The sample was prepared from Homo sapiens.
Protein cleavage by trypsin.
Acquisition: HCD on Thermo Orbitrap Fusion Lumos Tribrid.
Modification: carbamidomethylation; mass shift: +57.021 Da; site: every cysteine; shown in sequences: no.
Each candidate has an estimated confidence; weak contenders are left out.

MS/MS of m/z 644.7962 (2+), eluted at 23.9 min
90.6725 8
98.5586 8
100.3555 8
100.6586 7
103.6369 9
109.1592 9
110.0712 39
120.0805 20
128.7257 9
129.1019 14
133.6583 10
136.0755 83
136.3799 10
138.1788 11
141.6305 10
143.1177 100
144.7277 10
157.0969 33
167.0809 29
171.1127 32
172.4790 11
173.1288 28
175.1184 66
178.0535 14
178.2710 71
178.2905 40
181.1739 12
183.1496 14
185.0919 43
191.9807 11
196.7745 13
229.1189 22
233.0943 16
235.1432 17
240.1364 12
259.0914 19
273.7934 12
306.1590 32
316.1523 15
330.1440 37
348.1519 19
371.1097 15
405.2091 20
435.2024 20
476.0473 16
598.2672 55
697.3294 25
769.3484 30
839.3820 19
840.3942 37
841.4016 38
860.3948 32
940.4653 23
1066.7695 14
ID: AVEEYVYEMR (prob. 0.99)
Mods: none
Chemical formula: C57H85N13O19S
Theoretical neutral mass: 1287.5805 Da
Protein: Heat shock 70 kDa protein 4 (HSPA4, P34932)
Protein's organism: Homo sapiens
Peptide ends: one end was not made by the enzyme
Order not shown by the fragments: A1-V2
Explained peaks: 136.0755 (imm(Y)), 143.1177 (a2), 171.1127 (b2), 175.1184 (y1), 306.1590 (y2), 435.2024 (y3), 598.2672 (y4), 697.3294 (y5), 860.3948 (y6)